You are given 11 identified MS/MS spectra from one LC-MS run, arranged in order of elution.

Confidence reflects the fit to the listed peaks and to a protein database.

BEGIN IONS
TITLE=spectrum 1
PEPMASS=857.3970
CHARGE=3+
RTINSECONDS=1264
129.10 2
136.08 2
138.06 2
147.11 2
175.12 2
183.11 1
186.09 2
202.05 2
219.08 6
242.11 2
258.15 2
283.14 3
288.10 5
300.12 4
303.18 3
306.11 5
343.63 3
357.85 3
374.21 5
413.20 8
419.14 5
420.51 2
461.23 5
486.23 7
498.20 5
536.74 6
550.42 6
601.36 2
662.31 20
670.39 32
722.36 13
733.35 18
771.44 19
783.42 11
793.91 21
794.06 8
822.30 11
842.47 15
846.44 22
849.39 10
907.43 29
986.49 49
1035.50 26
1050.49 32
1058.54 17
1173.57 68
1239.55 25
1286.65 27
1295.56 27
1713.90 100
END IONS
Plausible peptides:
1. ASANAAQAANANLYGM[Oxidation]GANAYGQAGAR, probability 90%
PTMs: oxidation on M16; Explained intensity: 16%; Protein: Uncharacterized protein (CHLRE_09g400050v5, A0A2K3DCX4); Position in protein: 444-470; Neutral mass: 2569.169 Da
Matched peaks: 175.12 y1 | 303.18 y3 | 374.21 y4 | 722.36 y7 | 907.43 y9 | 1035.50 y11 | 1239.55 y13 | 486.23 b6 | 136.08 imm Y
Further peaks fit a co-eluting peptide: AM[Oxidation]SLNMGM[Oxidation]LASNDQAK, charge 2, m/z 857.39; its peaks: 147.11 y1 | 219.08 b2 | 306.11 b3 | 662.31 y6 | 1050.49 y10 | 1295.56 y12

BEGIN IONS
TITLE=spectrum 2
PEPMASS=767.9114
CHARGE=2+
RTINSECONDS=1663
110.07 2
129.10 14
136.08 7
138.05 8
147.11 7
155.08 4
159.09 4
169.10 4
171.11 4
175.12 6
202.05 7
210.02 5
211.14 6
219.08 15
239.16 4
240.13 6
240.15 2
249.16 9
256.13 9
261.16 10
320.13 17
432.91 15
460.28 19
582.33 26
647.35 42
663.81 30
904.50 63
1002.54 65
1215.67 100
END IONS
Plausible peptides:
1. AM[Oxidation]TPLTGTVATTLNK, probability 90%
PTMs: oxidation on M2; Explained intensity: 49%; Protein: Reticulon-like protein (CHLRE_16g689087v5, A8JAH1); Position in protein: 327-341; Neutral mass: 1533.808 Da
Matched peaks: 147.11 y1 | 261.16 y2 | 904.50 y9 | 1215.67 y12 | 219.08 b2 | 320.13 b3 | 129.10 y1-H2O | 155.08 b2-CH4SO | 256.13 b3-CH4SO | 171.11 internal-VA | 211.14 internal-PL

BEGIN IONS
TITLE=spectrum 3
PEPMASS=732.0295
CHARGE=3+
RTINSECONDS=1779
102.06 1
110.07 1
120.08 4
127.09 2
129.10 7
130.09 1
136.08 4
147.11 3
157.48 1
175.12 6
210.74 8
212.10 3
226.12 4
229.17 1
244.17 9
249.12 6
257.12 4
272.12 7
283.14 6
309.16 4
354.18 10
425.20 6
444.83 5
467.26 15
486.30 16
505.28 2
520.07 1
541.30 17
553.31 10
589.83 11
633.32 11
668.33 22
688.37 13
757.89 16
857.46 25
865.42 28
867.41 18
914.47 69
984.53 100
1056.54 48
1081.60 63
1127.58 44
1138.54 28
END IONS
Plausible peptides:
1. AGGPALAEAEAEAAAGGAGADGGKPK, probability 90%
PTMs: none; Explained intensity: 42%; Protein: Activator of Hsp90 ATPase AHSA1-like N-terminal domain-containing protein (CHLRE_03g199300v5, A0A2K3DZH5); Position in protein: 164-189; Neutral mass: 2193.067 Da
Matched peaks: 147.11 y1 | 244.17 y2 | 486.30 y5 | 914.47 y11 | 1056.54 y13 | 1127.58 y14 | 283.14 b4 | 354.18 b5 | 467.26 b6 | 1138.54 b13 | 129.10 y1-H2O | 130.09 y1-NH3 | 212.10 internal-GGP | 226.12 internal-GPA | 257.12 internal-AAGG | 272.12 internal-AEA | 102.06 imm E

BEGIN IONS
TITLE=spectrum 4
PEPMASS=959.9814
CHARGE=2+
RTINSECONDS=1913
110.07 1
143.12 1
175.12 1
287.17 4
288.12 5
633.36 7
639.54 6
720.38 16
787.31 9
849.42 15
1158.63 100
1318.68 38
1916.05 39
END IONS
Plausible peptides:
1. GSGIANTC[Carbamidomethyl]PVLESGTTNLK, probability 90%
PTMs: carbamidomethylation on C8; Explained intensity: 73%; Neutral mass: 1917.948 Da
Matched peaks: 633.36 y6 | 720.38 y7 | 849.42 y8 | 1158.63 y11 | 1318.68 y12

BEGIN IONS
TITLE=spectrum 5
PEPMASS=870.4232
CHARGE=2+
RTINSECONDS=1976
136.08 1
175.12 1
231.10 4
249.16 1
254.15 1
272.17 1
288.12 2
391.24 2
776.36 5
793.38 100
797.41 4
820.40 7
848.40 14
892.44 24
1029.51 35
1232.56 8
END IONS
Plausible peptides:
1. LYTEGFHVPAGETYR, probability 90%
PTMs: none; Explained intensity: 92%; Protein: NADH dehydrogenase subunit 7 (CHLRE_09g405850v5, Q6V9A8); Position in protein: 388-402; Neutral mass: 1738.832 Da
Matched peaks: 175.12 y1 | 793.38 y7 | 892.44 y8 | 1029.51 y9 | 848.40 b7 | 776.36 y7-NH3 | 249.16 a2 | 820.40 a7 | 231.10 internal-TE | 288.12 internal-TEG | 136.08 imm Y

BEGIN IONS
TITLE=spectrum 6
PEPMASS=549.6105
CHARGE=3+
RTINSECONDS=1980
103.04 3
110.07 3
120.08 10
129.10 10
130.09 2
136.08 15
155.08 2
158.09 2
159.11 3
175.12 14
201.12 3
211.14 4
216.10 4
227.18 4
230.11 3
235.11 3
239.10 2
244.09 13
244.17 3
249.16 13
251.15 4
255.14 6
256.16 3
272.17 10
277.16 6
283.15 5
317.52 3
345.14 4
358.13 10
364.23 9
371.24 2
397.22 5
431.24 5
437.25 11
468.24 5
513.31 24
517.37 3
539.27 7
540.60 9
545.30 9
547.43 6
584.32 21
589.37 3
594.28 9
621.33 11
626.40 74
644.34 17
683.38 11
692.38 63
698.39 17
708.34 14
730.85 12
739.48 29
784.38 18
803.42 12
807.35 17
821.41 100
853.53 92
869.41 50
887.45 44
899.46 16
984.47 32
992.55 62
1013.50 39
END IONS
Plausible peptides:
1. VSDFGKNDTVFYVR, probability 90%
PTMs: none; Explained intensity: 15%; Neutral mass: 1645.810 Da
Matched peaks: 175.12 y1 | 437.25 y3 | 584.32 y4 | 683.38 y5 | 899.46 y7 | 1013.50 y8 | 730.85 y12++ | 158.09 y1-NH3 | 159.11 a2 | 120.08 imm F | 136.08 imm Y
Further peaks fit a co-eluting peptide: NENIIQLPR, charge 2, m/z 548.81; its peaks: 244.09 b2 | 272.17 y2 | 358.13 b3 | 513.31 y4 | 626.40 y5 | 739.48 y6

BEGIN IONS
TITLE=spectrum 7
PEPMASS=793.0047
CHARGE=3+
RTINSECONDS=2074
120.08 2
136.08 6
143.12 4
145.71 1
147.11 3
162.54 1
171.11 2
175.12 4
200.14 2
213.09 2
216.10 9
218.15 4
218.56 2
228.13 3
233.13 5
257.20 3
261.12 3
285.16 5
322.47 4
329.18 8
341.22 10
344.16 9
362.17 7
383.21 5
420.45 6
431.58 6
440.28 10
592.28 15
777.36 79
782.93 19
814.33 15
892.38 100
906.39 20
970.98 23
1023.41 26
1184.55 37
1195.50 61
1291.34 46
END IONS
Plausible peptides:
1. GINTEEDYPYTAMDGQC[Carbamidomethyl]DVAK, probability 90%
PTMs: carbamidomethylation on C17; Explained intensity: 62%; Protein: Uncharacterized protein (CHLRE_09g407700v5, A0A2K3DFE4); Position in protein: 214-234; Neutral mass: 2375.992 Da
Matched peaks: 147.11 y1 | 218.15 y2 | 592.28 y5 | 777.36 y7 | 892.38 y8 | 1023.41 y9 | 1195.50 y11 | 171.11 b2 | 285.16 b3 | 200.14 y2-H2O | 143.12 a2 | 216.10 internal-NT | 228.13 internal-IN | 233.13 internal-YP-CO | 261.12 internal-YP | 329.18 internal-INT | 344.16 internal-PYT-H2O | 362.17 internal-PYT | 136.08 imm Y

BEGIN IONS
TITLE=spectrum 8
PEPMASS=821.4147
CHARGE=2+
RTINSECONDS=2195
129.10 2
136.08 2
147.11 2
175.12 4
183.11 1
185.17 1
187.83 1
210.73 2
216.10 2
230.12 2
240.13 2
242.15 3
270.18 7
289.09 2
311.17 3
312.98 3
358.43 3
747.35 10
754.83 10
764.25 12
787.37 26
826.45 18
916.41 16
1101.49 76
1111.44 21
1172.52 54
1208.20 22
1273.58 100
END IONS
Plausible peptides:
1. GVLVTAGQEGASYSFR, probability 90%
PTMs: none; Explained intensity: 71%; Protein: Carbohydrate kinase PfkB domain-containing protein (CHLRE_13g561850v5, A0A2K3CZ34); Position in protein: 283-298; Neutral mass: 1640.815 Da
Matched peaks: 175.12 y1 | 787.37 y7 | 916.41 y8 | 1101.49 y10 | 1172.52 y11 | 1273.58 y12 | 270.18 b3 | 129.10 a2 | 216.10 internal-GAS | 136.08 imm Y

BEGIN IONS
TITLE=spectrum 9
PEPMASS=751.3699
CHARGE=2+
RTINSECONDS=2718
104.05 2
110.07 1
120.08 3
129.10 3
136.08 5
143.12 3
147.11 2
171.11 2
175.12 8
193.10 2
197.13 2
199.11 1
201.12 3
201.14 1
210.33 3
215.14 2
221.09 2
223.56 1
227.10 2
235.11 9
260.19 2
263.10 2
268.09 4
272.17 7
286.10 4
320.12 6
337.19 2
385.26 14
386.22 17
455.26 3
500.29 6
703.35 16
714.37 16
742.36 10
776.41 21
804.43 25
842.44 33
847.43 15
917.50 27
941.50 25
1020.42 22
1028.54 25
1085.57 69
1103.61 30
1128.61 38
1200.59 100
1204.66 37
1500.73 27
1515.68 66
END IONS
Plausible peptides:
1. GLMDGSVQVDDIPR, probability 99%
PTMs: none; Explained intensity: 44%; Protein: Carboxypeptidase (CHLRE_17g734900v5, A0A2K3CRC1); Position in protein: 423-436; Neutral mass: 1500.725 Da
Matched peaks: 175.12 y1 | 272.17 y2 | 385.26 y3 | 500.29 y4 | 714.37 y6 | 842.44 y7 | 941.50 y8 | 1028.54 y9 | 1085.57 y10 | 1200.59 y11 | 171.11 b2 | 143.12 a2 | 742.36 precursor-H2O++ | 104.05 imm M

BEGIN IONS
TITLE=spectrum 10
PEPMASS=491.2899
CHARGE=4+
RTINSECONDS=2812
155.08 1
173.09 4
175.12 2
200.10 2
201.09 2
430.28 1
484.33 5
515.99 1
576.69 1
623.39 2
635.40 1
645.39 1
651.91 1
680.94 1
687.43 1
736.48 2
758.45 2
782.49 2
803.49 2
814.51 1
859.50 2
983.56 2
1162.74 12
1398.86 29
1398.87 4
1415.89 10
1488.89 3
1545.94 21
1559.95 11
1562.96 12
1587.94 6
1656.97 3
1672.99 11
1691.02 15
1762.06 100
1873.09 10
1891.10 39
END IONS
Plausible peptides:
1. AEAQFPRPAAGLLRPIVR, probability 90%
PTMs: none; Explained intensity: 74%; Protein: 60S ribosomal protein L13 (CHLRE_14g630100v5, A8IUV7); Position in protein: 42-59; Neutral mass: 1961.130 Da
Matched peaks: 175.12 y1 | 484.33 y4 | 1162.74 y11 | 1415.89 y13 | 1562.96 y14 | 1691.02 y15 | 1762.06 y16 | 1891.10 y17 | 201.09 b2 | 623.39 y5-NH3 | 736.48 y6-NH3 | 1398.87 y13-NH3 | 1545.94 y14-NH3 | 1873.09 y17-H2O | 173.09 a2 | 200.10 internal-AQ

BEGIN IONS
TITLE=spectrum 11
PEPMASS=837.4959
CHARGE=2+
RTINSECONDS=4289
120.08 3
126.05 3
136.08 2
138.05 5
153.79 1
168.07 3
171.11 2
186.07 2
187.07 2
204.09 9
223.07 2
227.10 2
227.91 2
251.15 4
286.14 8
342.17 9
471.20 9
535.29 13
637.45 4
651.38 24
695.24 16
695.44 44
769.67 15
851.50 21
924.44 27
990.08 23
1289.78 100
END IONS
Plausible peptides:
1. GEVVPEGLVVPPALVAK, probability 90%
PTMs: none; Explained intensity: 45%; Protein: Rhodanese domain-containing protein (CHLRE_09g416850v5, A0A2K3DG19); Position in protein: 397-413; Neutral mass: 1672.977 Da
Matched peaks: 695.44 y7 | 1289.78 y13 | 187.07 b2 | 286.14 b3 | 171.11 internal-GL | 227.10 internal-PE

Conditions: The biological material was derived from Chlamydomonas reinhardtii. The study examines how UV-B exposure changes the proteome of the green alga Chlamydomonas reinhardtii, with attention to photoprotection and light-harvesting complex proteins. Cells were exposed to UV-B or kept under a UV-B-blocking filter, both under dim white light, for 16 h, in three biological replicates each. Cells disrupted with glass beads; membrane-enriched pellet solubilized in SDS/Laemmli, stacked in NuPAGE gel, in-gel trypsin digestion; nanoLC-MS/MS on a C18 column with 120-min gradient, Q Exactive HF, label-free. The sample: material: cells, membrane-enriched pellet; treatment: control (UV-B blocked); time: 16 h; medium: High Salt Medium. Digestion was done with trypsin. Instrument: Q Exactive HF.